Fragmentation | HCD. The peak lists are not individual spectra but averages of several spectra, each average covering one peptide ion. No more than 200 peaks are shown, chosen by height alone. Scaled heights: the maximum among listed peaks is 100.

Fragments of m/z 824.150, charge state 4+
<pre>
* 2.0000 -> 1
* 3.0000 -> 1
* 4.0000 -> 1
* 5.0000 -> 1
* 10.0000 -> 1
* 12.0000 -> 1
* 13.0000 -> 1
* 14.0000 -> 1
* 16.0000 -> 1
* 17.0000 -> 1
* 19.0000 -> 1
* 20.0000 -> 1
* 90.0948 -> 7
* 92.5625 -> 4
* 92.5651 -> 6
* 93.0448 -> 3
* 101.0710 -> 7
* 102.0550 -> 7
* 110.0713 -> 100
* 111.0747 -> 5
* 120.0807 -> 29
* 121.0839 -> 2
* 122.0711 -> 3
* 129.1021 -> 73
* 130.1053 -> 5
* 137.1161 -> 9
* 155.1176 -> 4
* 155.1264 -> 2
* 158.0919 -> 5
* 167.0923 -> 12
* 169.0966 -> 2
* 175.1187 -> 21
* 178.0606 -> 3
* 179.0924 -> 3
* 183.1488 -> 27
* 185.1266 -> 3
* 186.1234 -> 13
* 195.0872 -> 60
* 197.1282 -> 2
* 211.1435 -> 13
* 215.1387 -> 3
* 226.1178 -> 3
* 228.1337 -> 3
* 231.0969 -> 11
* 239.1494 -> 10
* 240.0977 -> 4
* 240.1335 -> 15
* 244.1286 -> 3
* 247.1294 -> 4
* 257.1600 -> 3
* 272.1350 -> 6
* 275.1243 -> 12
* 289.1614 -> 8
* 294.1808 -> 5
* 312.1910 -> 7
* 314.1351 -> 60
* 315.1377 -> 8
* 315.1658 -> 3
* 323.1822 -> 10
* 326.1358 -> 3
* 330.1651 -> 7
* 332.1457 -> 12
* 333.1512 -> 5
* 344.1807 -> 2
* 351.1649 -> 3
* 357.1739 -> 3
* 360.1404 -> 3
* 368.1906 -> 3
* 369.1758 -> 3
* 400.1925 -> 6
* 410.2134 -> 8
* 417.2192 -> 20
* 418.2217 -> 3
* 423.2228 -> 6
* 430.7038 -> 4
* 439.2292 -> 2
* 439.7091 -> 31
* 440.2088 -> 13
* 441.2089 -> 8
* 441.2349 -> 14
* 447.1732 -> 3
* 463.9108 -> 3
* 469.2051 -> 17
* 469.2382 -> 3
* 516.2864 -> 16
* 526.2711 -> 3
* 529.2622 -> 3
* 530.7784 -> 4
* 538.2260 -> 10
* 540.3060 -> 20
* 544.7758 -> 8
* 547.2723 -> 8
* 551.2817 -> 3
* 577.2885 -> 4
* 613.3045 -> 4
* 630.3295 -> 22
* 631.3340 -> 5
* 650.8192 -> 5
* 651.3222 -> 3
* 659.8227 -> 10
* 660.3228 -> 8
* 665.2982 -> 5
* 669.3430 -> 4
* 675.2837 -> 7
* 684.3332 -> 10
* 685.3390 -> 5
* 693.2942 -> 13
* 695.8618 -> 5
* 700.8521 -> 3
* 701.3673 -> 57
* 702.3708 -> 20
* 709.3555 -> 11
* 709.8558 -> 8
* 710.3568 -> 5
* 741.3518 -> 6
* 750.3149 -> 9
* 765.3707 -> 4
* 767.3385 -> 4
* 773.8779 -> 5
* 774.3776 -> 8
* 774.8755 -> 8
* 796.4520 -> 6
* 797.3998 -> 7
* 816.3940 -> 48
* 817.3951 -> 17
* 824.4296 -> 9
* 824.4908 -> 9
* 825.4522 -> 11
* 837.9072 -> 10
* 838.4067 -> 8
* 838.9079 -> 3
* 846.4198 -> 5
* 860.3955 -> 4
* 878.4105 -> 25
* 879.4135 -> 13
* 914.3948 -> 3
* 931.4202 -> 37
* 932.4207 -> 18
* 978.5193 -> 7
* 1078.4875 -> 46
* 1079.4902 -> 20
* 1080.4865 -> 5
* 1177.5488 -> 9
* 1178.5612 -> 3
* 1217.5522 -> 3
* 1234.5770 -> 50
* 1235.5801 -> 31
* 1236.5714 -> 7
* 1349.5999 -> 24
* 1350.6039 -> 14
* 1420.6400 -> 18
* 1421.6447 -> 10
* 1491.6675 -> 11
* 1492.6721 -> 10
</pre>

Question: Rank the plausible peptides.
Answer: HGHHSHGKPLTEVEQKAAN[Deamidated]GVFDDANVQNR, 0.99

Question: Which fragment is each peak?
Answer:
Imm-Q	101.07
Imm-E	102.06
Imm-H	110.07
Imm-H iso1	111.07
Imm-F	120.08
Imm-F iso1	121.08
y1-NH3	158.09
a2	167.09
y1	175.12
internal PL-CO	183.15
internal GK	186.12
b2	195.09
internal LT-H2O	197.13
internal PL	211.14
internal LT	215.14
internal VQ	228.13
internal TE	231.10
internal HH-CO	247.13
internal QK	257.16
y2-NH3	272.14
internal HH	275.12
y2	289.16
internal PLT-H2O	294.18
internal PLT	312.19
b3-H2O	314.14
b3-H2O iso1	315.14
internal HGK	323.18
internal TEV	330.17
b3	332.15
b3 iso1	333.15
internal LTE	344.18
internal VEQ	357.17
y3-NH3	400.19
internal SHGK	410.21
y3	417.22
y3 iso1	418.22
b8-H2O++	430.70
b8++	439.71
b8++ iso1	440.21
a4	441.21
internal PLTE	441.23
b4	469.21
y4	516.29
b5-H2O	538.23
internal PLTEV	540.31
b10++	544.78
y5-NH3	613.30
y5	630.33
y5 iso1	631.33
b12-H2O++	650.82
b12-H2O++ iso1	651.32
b12++	659.82
b12++ iso1	660.32
a6	665.30
internal PLTEVE	669.34
b6	693.29
y6	701.37
y6 iso1	702.37
b13++	709.36
b13++ iso1	709.86
b13++ iso2	710.36
b7	750.31
b14-NH3++	765.37
b14++	773.88
b14++ iso1	774.38
b14++ iso2	774.88
y7	816.39
y7 iso1	817.40
b15++	837.91
b15++ iso1	838.41
b15++ iso2	838.91
b8-H2O	860.40
b8	878.41
b8 iso1	879.41
y8-NH3	914.39
y8	931.42
y8 iso1	932.42
y9	1078.49
y9 iso1	1079.49
y9 iso2	1080.49
y10	1177.55
y10 iso1	1178.56
y11-NH3	1217.55
y11	1234.58
y11 iso1	1235.58
y11 iso2	1236.57
y12	1349.60
y12 iso1	1350.60
y13	1420.64
y13 iso1	1421.64
y14	1491.67
y14 iso1	1492.67

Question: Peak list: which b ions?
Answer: b2, b3, b4, b6, b7, b8, b10, b12, b13, b14 and b15.